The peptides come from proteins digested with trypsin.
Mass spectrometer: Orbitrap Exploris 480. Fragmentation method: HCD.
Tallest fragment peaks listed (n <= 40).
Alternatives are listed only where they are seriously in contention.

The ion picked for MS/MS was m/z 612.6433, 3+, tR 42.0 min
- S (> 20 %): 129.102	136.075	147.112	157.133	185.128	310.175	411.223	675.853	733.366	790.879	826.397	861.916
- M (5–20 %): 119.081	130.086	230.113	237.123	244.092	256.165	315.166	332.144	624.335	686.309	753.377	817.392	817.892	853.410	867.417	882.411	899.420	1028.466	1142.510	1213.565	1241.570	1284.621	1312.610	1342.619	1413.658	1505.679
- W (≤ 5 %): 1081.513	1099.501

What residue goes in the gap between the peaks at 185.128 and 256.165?
The match is alanine (A): gap 71.037, residue mass 71.037.

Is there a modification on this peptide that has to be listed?
Nope.

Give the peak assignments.
| m/z | ion |
|---|---|
| 147.112 | y1 +K |
| 310.175 | y2 +Y |
| 411.223 | y3 +T |
| 624.335 | y6 +GGV |
| 753.377 | y7 +E |
| 867.417 | y8 +N |
| 1081.513 | y10 +DV |
| 675.853 | y12^2 +LR |
| 733.366 | y13^2 +D |
| 790.879 | y14^2 +D |
| 826.397 | y15^2 +A |
| 861.916 | y16^2 +A |
| 185.128 | b2 +LA |
| 256.165 | b3 +A |
| 129.102 | y1-H2O |
| 130.086 | y1-NH3 |
| 817.392 | y15-H2O^2 |
| 817.892 | y15-NH3^2 |
| 853.410 | b8-NH3 |
| 157.133 | a2 |
| 244.092 | internal NE |
| 315.166 | internal GGVT |
| 136.075 | immonium Y |

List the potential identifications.
#1 LAADDLRDVNEGGVTYK | confident